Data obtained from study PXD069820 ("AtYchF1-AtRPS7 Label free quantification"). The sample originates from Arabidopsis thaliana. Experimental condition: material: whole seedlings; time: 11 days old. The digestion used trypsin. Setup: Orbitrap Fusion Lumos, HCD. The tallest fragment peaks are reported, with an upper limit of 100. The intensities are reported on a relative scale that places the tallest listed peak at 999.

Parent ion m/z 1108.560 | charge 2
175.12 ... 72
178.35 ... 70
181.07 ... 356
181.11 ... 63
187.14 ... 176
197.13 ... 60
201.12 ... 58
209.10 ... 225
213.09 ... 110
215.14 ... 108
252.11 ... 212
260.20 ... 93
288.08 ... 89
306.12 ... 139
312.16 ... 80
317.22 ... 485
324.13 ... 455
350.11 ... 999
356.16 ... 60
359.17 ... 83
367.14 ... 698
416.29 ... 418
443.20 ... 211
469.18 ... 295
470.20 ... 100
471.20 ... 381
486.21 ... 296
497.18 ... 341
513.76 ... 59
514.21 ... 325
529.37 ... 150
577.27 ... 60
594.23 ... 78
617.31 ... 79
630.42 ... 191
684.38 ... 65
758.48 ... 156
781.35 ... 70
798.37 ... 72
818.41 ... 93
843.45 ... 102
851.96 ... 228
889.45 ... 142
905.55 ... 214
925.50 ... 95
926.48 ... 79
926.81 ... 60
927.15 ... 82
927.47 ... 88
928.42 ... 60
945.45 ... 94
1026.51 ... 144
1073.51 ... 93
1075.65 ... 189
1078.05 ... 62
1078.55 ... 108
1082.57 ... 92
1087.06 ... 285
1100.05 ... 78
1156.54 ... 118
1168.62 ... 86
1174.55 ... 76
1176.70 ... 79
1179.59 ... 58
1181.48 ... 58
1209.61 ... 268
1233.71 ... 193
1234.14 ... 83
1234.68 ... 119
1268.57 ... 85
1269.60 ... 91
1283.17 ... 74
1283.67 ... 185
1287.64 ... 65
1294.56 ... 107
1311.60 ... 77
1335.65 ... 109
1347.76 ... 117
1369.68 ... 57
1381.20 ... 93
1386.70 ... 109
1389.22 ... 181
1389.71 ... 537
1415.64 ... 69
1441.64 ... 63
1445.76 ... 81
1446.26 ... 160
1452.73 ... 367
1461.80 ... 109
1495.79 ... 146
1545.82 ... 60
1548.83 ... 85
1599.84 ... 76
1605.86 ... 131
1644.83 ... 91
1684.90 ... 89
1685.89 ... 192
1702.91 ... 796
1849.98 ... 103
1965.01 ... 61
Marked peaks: y2+ (260.20), y3+ (317.22), y4+ (416.29), y5+ (529.37), y6+ (630.42), y7+ (758.48), y8+ (905.55), y10+ (1075.65), y11+ (1176.70), y12+ (1233.71), y13+ (1347.76), y14+ (1461.80), y15+ (1548.83), y16+ (1605.86), y17+ (1702.91), y17++ (851.96), y18+ (1849.98), y18++ (925.50), y19+ (1965.01), b1+ (181.07), b2+ (252.11), b3+ (367.14), b4+ (514.21), y17-H2O+ (1684.90), y17-NH3+ (1685.89), y17-NH3++ (843.45), b13-NH3+ (1294.56), b20-H2O++ (1026.51), a4+ (486.21), precursor-NH3++ (1100.05), PGSN internal (356.16), PGSNN internal (470.20)
Hits:
#1 (+43.01)-HADFPGSNNGTGLFQTIVGLK, probable, 90%
Molecular formula: C98H150N28O31
Monoisotopic mass: 2215.1022 Da
Intensity explained: 41%
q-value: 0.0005
Source protein: Phosphoribulokinase, chloroplastic (At1g32060, P25697)
Protein's organism: Arabidopsis thaliana
Precursor neutral mass: 2215.105 Da
Order not shown by the fragments: G12-L13, L20-K21